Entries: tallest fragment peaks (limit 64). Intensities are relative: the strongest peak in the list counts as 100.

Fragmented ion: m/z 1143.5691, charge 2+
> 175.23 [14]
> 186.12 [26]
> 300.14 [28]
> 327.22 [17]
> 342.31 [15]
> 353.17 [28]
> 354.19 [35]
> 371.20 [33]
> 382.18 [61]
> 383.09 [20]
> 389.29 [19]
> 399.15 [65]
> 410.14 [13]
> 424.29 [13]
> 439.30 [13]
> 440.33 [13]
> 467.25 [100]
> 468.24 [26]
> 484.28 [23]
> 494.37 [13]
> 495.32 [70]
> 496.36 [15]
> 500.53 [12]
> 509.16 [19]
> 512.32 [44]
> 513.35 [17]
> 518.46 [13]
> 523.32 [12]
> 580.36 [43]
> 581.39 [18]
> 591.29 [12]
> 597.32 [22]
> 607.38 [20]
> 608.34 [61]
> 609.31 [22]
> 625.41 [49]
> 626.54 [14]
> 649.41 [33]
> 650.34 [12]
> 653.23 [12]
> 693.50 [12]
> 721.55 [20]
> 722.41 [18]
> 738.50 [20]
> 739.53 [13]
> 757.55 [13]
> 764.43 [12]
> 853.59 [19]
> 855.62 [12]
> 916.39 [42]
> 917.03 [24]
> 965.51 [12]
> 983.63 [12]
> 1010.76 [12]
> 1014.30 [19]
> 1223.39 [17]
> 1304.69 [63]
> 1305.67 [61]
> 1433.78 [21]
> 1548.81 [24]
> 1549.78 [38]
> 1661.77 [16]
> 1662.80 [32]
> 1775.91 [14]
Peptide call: GGANVLLLDEPTNDLDMETLR (confidence 99%)
Calculated monoisotopic mass: 2285.1209 Da; Precursor mass error: +1.2 ppm; Bonds covered: 13 of 20; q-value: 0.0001; Source protein: Energy-dependent translational throttle protein EttA (ettA, A0A1S1P0Y7); Position in protein: 456-476; Protein's organism: Methylorubrum extorquens
Annotated peaks:
- y1, 175.23
- y3, 389.29
- y4, 518.46
- y5, 649.41
- y6, 764.43
- y11, 1304.69
- y12, 1433.78
- y13, 1548.81
- y14, 1661.77
- b3, 186.12
- b4, 300.14
- b5, 399.15
- b6, 512.32
- b7, 625.41
- b8, 738.50
- b9, 853.59
- b5-NH3, 382.18
- b6-H2O, 494.37
- b6-NH3, 495.32
- b7-H2O, 607.38
- b7-NH3, 608.34
- b8-NH3, 721.55
- b10-NH3, 965.51
- a5, 371.20
- a6, 484.28
- a7, 597.32
- b5-NH3 isotope, 383.09
- b6-NH3 isotope, 496.36
- b6 isotope, 513.35
- b7-NH3 isotope, 609.31
- b7 isotope, 626.54
- y5 isotope, 650.34
- y11 isotope, 1305.67

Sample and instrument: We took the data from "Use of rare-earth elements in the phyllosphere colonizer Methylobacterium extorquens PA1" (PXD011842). Species sampled: Methylorubrum extorquens PA1. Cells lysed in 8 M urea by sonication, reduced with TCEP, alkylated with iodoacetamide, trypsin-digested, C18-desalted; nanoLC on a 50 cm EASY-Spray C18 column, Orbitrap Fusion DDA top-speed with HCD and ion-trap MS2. Sample details: strain: PA1; material: bacterial cells. The protein sample was treated with trypsin for digestion. Note that the data were acquired on Orbitrap Fusion with HCD fragmentation. MS2 resolution: low (0.5 m/z tolerance).